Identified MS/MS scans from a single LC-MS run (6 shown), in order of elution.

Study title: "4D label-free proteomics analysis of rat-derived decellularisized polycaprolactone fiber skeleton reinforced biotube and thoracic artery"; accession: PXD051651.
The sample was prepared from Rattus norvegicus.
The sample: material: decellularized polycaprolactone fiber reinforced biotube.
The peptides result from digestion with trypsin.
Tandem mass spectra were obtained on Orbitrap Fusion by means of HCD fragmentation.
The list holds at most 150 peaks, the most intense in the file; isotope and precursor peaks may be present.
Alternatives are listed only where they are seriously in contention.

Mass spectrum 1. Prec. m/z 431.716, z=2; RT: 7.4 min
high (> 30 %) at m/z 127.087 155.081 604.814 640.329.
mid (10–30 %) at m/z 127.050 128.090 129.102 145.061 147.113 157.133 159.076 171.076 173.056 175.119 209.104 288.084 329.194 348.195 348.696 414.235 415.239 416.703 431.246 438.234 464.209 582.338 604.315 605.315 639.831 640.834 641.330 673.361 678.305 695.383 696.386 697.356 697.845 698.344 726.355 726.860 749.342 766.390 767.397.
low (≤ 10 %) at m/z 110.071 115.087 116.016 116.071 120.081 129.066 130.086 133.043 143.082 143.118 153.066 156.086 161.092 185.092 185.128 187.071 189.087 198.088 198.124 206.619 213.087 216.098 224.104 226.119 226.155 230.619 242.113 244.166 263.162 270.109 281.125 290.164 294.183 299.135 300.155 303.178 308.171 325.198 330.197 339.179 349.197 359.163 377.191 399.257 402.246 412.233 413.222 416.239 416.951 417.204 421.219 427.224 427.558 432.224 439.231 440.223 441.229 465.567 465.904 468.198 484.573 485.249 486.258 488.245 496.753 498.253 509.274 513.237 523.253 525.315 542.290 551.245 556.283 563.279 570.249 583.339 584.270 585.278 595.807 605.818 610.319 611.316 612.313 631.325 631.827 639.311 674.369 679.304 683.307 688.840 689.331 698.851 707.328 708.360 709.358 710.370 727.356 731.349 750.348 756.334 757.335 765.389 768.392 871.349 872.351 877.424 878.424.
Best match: IADVSSDR (0.90)
Peak identities: y1 at 175.119, y4 at 464.209, y5 at 563.279, y6 at 678.305, y7 at 749.342, b2 at 185.128, b3 at 300.155, b5 at 486.258, y3-H2O at 359.163, a2 at 157.133, y6 iso1 at 679.304, y7 iso1 at 750.348

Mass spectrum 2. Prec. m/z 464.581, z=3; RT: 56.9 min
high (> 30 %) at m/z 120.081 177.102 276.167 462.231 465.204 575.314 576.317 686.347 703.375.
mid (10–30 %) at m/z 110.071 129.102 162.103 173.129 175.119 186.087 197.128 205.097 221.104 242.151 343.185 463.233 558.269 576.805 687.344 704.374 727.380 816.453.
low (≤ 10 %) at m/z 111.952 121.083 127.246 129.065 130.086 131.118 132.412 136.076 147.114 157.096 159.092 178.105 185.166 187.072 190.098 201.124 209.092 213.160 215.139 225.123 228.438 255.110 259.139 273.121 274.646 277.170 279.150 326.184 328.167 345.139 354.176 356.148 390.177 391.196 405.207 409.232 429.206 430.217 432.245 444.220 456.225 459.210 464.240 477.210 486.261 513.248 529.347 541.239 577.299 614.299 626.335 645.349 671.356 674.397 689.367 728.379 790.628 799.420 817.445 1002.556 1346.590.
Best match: GFGQSVIQLGETR (0.99)
Peak identities: y1 at 175.119, y2 at 276.167, y3 at 405.207, y4 at 462.231, y5 at 575.314, y6 at 703.375, y7 at 816.453, y9 at 1002.556, b2 at 205.097, b4 at 390.177, b5 at 477.210, b7 at 689.367, y2-NH3 at 259.139, y4-H2O at 444.220, y6-NH3 at 686.347, y6-H2O^2 at 343.185, b6-H2O at 558.269, b7-H2O at 671.356, a2 at 177.102, internal-VI-CO at 185.166, internal-GQ at 186.087, internal-GE at 187.072, internal-VI at 213.160, internal-IQ at 242.151, internal-GQS-H2O at 255.110, internal-GQS at 273.121, imm F at 120.081, imm F iso1 at 121.083, a2 iso1 at 178.105, y2 iso1 at 277.170, y4 iso1 at 463.233, y4 iso2 at 464.240, y5 iso1 at 576.317, y6 iso1 at 704.374

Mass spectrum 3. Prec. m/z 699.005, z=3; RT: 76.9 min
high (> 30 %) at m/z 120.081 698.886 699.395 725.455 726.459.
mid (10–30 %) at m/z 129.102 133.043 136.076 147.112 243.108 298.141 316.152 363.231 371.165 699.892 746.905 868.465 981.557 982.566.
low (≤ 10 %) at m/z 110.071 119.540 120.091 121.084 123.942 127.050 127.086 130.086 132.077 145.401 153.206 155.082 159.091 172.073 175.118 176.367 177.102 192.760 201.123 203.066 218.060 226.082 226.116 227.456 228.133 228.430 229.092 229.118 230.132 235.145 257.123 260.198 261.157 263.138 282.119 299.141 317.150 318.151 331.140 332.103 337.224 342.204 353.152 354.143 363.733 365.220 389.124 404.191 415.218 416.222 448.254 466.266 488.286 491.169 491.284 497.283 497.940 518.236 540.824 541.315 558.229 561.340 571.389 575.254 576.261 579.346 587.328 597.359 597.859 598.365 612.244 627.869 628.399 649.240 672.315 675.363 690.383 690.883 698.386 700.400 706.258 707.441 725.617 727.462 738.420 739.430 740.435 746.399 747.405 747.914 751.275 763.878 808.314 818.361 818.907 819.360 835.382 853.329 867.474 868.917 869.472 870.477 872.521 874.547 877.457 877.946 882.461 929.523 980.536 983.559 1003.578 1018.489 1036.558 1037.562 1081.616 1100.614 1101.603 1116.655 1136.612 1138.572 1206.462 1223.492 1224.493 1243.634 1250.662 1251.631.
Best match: NQQFGPYC(cam)GNGFPGPLTIK (0.99)
Peak identities: y1 at 147.112, y2 at 260.198, y5 at 571.389, y6 at 628.399, y7 at 725.455, y7^2 at 363.231, y8 at 872.521, y11 at 1100.614, b2 at 243.108, b3 at 371.165, b4 at 518.236, b5 at 575.254, b6 at 672.315, b7 at 835.382, b11 at 1223.492, y1-H2O at 129.102, y1-NH3 at 130.086, y7-H2O at 707.441, y12-NH3 at 1243.634, b2-NH3 at 226.082, b3-H2O at 353.152, b3-NH3 at 354.143, b5-NH3 at 558.229, b7-NH3 at 818.361, b11-NH3 at 1206.462, internal-GP-CO at 127.086, internal-GP at 155.082, internal-GN at 172.073, internal-C(cam)G at 218.060, internal-GNG at 229.092, internal-QQ at 257.123, internal-C(cam)GN at 332.103, internal-PGPL at 365.220, internal-C(cam)GNG at 389.124, internal-QQF at 404.191, internal-PGPLT at 466.266, internal-PGPLTI at 579.346, internal-PYC(cam)GNG at 649.240, imm F at 120.081, imm C(cam) at 133.043, imm Y at 136.076, imm F iso1 at 121.084, y7^2 iso1 at 363.733, b5 iso1 at 576.261, y7 iso1 at 726.459, y7 iso2 at 727.462, b7-NH3 iso1 at 819.360, b11 iso1 at 1224.493

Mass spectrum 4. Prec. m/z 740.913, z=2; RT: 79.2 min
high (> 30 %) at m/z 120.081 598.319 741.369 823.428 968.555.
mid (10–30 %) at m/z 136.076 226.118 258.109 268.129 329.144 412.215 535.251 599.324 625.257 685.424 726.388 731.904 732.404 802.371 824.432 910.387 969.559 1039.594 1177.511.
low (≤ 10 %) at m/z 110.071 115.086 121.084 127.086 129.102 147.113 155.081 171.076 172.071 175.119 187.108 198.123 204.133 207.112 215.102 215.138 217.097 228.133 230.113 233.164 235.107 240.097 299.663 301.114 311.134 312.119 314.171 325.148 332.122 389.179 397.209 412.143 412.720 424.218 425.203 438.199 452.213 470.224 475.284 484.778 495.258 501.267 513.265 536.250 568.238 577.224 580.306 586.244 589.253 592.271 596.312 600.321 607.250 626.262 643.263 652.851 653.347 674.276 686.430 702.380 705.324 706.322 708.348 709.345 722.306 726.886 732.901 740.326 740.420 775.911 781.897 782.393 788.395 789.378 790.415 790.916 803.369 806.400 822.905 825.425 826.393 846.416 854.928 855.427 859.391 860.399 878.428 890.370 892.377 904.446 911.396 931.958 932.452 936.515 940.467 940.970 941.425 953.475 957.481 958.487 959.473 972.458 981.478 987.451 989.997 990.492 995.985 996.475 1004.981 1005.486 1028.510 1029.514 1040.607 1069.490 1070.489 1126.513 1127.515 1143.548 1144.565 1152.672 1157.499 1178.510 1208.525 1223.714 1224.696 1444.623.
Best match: QEALAPWPITGLGK (0.90)
Peak identities: y1 at 147.113, y2 at 204.133, y5 at 475.284, y7 at 685.424, y9 at 968.555, y9^2 at 484.778, y10 at 1039.594, y11 at 1152.672, y12 at 1223.714, b2 at 258.109, b3 at 329.144, b5 at 513.265, y1-H2O at 129.102, y2-NH3 at 187.108, b2-H2O at 240.097, b3-H2O at 311.134, b3-NH3 at 312.119, b4-H2O at 424.218, b4-NH3 at 425.203, b5-H2O at 495.258, a2 at 230.113, precursor-H2O^2 at 731.904, precursor-NH3^2 at 732.404, internal-GLG at 228.133, internal-EAL at 314.171, y7 iso1 at 686.430, precursor-NH3^2 iso1 at 732.901, y9 iso1 at 969.559

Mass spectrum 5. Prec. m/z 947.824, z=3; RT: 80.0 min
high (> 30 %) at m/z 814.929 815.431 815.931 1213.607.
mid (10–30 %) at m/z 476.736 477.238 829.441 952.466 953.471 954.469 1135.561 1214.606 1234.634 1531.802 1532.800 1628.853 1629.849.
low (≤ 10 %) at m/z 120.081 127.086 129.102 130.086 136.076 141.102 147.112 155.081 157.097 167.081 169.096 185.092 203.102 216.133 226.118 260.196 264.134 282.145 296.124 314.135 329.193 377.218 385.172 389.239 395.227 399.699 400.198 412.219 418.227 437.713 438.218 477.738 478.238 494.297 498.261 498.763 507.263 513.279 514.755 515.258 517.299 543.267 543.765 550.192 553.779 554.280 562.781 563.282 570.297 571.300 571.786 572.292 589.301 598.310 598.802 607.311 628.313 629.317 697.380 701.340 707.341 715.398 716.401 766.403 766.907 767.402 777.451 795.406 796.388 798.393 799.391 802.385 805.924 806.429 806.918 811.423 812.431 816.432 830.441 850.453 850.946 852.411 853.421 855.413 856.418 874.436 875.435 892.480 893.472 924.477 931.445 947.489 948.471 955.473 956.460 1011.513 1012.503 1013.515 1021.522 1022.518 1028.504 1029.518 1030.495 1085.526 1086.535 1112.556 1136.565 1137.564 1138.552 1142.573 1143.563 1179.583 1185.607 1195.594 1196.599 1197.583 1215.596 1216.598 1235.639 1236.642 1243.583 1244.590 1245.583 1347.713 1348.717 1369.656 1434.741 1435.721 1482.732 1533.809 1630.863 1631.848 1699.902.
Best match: TTSKPSINPSEAPPSIVNEDFLQELK (0.99)
Peak identities: y1 at 147.112, y2 at 260.196, y3 at 389.239, y4 at 517.299, y6 at 777.451, y7 at 892.480, y8 at 1021.522, y9 at 1135.561, y10 at 1234.634, y11 at 1347.713, y12 at 1434.741, y13 at 1531.802, y13^2 at 766.403, y14 at 1628.853, y14^2 at 814.929, y15 at 1699.902, y15^2 at 850.453, b2 at 203.102, b4 at 418.227, b7 at 715.398, b8 at 829.441, b10 at 1013.515, b10^2 at 507.263, b11 at 1142.573, b11^2 at 571.786, b12 at 1213.607, b12^2 at 607.311, y1-H2O at 129.102, y1-NH3 at 130.086, y14-H2O^2 at 805.924, y14-NH3^2 at 806.429, b2-H2O at 185.092, b5-NH3 at 498.261, b7-H2O at 697.380, b8-H2O at 811.423, b11-H2O^2 at 562.781, b12-H2O at 1195.594, b12-H2O^2 at 598.310, b12-NH3^2 at 598.802, b16-H2O^2 at 795.406, a12 at 1185.607, internal-AP-CO at 141.102, internal-AP at 169.096, internal-SK at 216.133, internal-PPS-H2O at 264.134, internal-PPS at 282.145, internal-PSE-H2O at 296.124, internal-PSE at 314.135, internal-PSEA at 385.172, internal-PPSI at 395.227, internal-PSIN at 412.219, internal-PPSIV at 494.297, imm F at 120.081, b11-H2O^2 iso1 at 563.282, b11^2 iso1 at 572.292, b7 iso1 at 716.401, y13^2 iso1 at 766.907, y13^2 iso2 at 767.402, b8-H2O iso1 at 812.431, y14^2 iso1 at 815.431, y14^2 iso2 at 815.931, y14^2 iso3 at 816.432, b8 iso1 at 830.441, y8 iso1 at 1022.518, y9 iso1 at 1136.565, y9 iso2 at 1137.564, b12-H2O iso1 at 1196.599, b12 iso1 at 1214.606, y10 iso1 at 1235.639, y10 iso2 at 1236.642, y11 iso1 at 1348.717, y13 iso1 at 1532.800, y13 iso2 at 1533.809, y14 iso1 at 1629.849, y14 iso2 at 1630.863

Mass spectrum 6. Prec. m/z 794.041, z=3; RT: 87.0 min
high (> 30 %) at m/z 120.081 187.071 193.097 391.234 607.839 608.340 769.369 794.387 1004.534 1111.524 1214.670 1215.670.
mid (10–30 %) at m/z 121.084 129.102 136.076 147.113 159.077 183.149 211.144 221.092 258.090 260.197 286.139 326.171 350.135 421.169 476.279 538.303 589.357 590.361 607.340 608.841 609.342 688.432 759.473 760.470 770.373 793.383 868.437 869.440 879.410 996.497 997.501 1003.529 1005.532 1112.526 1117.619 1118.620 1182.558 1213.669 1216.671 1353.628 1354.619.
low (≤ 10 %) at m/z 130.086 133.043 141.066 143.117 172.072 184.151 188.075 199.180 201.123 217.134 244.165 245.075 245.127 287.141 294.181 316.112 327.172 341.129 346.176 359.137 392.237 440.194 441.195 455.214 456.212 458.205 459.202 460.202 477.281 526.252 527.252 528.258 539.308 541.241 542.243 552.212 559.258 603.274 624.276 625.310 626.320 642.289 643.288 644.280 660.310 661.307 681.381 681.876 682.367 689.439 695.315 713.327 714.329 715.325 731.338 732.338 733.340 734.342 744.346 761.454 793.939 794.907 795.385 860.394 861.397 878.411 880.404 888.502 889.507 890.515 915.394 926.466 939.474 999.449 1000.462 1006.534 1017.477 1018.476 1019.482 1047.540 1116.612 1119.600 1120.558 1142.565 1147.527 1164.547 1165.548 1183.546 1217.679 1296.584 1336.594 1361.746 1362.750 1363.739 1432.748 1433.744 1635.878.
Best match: GYEAMYSLLGNANGAVC(cam)AFPFK (0.99)
Peak identities: y1 at 147.113, y2 at 294.181, y3 at 391.234, y4 at 538.303, y6 at 769.369, y7 at 868.437, y8 at 939.474, y9 at 996.497, b2 at 221.092, b3 at 350.135, b4 at 421.169, b5 at 552.212, b8 at 915.394, y1-H2O at 129.102, y1-NH3 at 130.086, y11-NH3 at 1164.547, a2 at 193.097, imm F at 120.081, imm C(cam) at 133.043, imm Y at 136.076, imm F iso1 at 121.084, y3 iso1 at 392.237, y4 iso1 at 539.308, y6 iso1 at 770.373, y7 iso1 at 869.440, y9 iso1 at 997.501, y11-NH3 iso1 at 1165.548
Probably co-isolated: GEVPC(cam)TVTTAFPLDEAVLSELK (3+, m/z 792.74): b2 at 187.071, y2 at 260.197, b3 at 286.139, y5 at 589.357, y8 at 888.502, y9 at 1003.529, y10 at 1116.612, y11 at 1213.669